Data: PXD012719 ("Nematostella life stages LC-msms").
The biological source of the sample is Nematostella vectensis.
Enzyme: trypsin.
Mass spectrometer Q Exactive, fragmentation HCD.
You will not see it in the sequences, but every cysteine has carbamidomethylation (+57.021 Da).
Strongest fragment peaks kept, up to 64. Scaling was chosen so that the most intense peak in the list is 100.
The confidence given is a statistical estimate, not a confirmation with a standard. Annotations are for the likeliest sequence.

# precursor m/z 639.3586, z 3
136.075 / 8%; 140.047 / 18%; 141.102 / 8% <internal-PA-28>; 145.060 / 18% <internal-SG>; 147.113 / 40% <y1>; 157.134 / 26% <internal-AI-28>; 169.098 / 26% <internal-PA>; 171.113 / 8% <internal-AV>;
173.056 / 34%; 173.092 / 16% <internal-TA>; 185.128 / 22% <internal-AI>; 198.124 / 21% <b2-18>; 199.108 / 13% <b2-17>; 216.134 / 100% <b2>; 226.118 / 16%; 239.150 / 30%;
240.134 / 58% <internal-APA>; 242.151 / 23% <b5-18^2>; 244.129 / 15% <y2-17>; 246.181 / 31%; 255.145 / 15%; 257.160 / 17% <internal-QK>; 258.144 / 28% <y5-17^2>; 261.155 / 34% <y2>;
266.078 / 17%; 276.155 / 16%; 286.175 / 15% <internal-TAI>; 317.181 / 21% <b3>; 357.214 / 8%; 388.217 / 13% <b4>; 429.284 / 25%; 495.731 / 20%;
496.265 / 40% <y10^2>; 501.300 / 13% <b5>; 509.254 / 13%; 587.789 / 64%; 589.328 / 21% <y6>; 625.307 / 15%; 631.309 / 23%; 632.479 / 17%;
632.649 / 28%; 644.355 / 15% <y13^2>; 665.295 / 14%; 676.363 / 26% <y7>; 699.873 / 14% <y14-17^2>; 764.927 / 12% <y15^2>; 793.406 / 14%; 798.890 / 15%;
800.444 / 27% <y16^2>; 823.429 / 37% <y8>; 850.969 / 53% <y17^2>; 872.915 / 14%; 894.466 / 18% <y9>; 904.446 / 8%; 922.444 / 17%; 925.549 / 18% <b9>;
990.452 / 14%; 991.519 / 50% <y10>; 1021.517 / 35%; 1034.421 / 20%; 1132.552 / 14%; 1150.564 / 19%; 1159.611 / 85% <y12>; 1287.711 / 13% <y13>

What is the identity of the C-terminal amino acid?
K (lysine).

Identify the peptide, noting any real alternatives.
SKTAIQKPAPAFSGTAVNK
Conf.: 99%

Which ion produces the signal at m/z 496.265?
Assignment for m/z 496.265: y10^2, i.e. the last 10 residues (PAFSGTAVNK), charge 2+.

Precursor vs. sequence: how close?
The error is +0.7 ppm, given a calculated m/z of 639.3582.

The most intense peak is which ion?
The peak at m/z 216.134 comes from b2, that is, the first 2 residues (SK), charge 1+.

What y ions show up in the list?
y1, y2, y6, y7, y8, y9, y10, y12, y13, y15, y16 and y17.